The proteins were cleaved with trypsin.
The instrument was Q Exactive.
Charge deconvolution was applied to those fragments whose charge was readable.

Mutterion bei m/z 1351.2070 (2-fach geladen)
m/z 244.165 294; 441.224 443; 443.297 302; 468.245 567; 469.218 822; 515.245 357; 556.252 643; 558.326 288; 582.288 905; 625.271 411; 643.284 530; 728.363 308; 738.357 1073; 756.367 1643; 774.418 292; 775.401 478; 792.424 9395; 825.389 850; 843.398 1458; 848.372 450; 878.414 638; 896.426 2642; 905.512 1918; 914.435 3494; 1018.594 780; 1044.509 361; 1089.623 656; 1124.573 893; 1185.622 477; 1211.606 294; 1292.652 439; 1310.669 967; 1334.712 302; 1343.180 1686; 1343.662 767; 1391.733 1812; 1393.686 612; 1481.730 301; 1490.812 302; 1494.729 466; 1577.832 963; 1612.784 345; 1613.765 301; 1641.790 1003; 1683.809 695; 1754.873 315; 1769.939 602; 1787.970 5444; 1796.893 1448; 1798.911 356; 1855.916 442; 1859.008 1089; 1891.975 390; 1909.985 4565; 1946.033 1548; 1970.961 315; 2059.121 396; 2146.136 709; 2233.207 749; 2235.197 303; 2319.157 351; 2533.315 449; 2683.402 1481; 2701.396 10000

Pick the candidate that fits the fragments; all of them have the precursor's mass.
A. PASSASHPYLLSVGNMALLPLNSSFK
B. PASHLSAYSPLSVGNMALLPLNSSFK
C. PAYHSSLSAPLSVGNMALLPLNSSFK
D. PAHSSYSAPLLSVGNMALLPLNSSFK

Candidate C.

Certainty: almost certain
Assignments: y4 at 468.245 | y5 at 582.288 | y7 at 792.424 | y8 at 905.512 | y9 at 1018.594 | y10 at 1089.623 | y12 at 1334.712 | y13 at 1391.733 | y14 at 1490.812 | y15 at 1577.832 | y17 at 1787.970 | y18 at 1859.008 | y19 at 1946.033 | y20 at 2059.121 | y21 at 2146.136 | y22 at 2233.207 | y23^2+ at 1185.622 | y24 at 2533.315 | b4 at 469.218 | b5 at 556.252 | b6 at 643.284 | b7 at 756.367 | b8 at 843.398 | b9 at 914.435 | b11 at 1124.573 | b12 at 1211.606 | b13 at 1310.669 | b15 at 1481.730 | b16 at 1612.784 | b17 at 1683.809 | b18 at 1796.893 | b19 at 1909.985 | y7-H2O at 774.418 | y7-NH3 at 775.401 | b6-H2O at 625.271 | b7-H2O at 738.357 | b8-H2O at 825.389 | b9-H2O at 896.426 | b13-H2O at 1292.652 | b19-H2O at 1891.975 | a4 at 441.224 | precursor at 2701.396